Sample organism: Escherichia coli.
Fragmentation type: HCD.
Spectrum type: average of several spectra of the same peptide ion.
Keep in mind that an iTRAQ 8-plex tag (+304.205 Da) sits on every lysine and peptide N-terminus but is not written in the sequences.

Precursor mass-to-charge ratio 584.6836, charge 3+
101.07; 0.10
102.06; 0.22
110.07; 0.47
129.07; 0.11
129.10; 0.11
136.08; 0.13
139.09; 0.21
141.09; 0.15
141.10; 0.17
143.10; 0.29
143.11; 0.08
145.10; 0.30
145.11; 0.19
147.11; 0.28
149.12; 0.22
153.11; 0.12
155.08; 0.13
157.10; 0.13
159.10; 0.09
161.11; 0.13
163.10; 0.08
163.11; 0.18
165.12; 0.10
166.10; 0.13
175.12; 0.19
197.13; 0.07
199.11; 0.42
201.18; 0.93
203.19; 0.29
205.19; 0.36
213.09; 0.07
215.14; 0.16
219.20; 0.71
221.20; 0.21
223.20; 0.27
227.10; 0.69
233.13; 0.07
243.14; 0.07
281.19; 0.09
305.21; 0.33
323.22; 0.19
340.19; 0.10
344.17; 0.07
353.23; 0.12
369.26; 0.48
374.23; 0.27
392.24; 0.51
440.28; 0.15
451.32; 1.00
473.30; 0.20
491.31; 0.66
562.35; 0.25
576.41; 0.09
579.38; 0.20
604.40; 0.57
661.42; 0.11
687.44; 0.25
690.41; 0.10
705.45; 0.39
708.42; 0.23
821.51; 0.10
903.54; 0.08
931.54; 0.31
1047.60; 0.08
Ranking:
1) SVITPEIEQK | 99%
Modifications: only the fixed ones
Elemental formula: C64[13C]14H134N18[15N]2O24
Calculated mass: 1751.0290 Da
Matched intensity: 37%
Bond coverage: 8 of 9
Marked peaks:
m/z 101.07: Q immonium
m/z 102.06: E immonium
m/z 305.21: whole tag
m/z 340.19: int PEI
m/z 392.24: b1
m/z 451.32: y1
m/z 473.30: b2-H2O
m/z 491.31: b2
m/z 562.35: y2-NH3
m/z 576.41: a3
m/z 579.38: y2
m/z 604.40: b3
m/z 687.44: b4-H2O
m/z 690.41: y3-H2O
m/z 705.45: b4
m/z 708.42: y3
m/z 821.51: y4
m/z 903.54: a6
m/z 931.54: b6
m/z 1047.60: y6